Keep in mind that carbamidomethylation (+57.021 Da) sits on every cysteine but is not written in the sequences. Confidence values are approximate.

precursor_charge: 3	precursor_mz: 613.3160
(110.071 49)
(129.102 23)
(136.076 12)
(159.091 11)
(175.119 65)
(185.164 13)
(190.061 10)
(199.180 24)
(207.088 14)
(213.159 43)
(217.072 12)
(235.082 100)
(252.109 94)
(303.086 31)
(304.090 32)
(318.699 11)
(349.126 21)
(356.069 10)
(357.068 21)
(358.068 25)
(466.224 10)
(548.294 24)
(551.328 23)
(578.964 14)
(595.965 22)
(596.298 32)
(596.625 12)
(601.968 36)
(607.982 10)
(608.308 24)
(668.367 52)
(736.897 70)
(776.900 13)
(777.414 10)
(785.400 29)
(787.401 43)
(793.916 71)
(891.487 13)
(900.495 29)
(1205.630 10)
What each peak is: b2-NH3 at 235.082; b2 at 252.109; y12²⁺ at 793.916; y11²⁺ at 736.897; y1 at 175.119; y10²⁺ at 668.367; Imm-H at 110.071; int VL at 213.159; y12-NH3²⁺ at 785.400; y4-NH3 at 548.294; b3-NH3 at 349.126; int VL-CO at 185.164; y7-NH3 at 891.487; Imm-Y at 136.076; Imm-W at 159.091; y9-NH3 at 1205.630
Candidate: NHNHIWQVLMYARR
How sure: 90%
Theoretical neutral mass: 1836.9318 Da; Precursor error: -3.1 ppm; Protein match: AKT-interacting protein (AKTIP, Q9H8T0); Location: 170-183; Species: Homo sapiens; Precursor neutral mass: 1836.926 Da

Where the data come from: Sample source (organism): Homo sapiens. Peptides were produced with trypsin as the protease. The peptide ions were fragmented by HCD.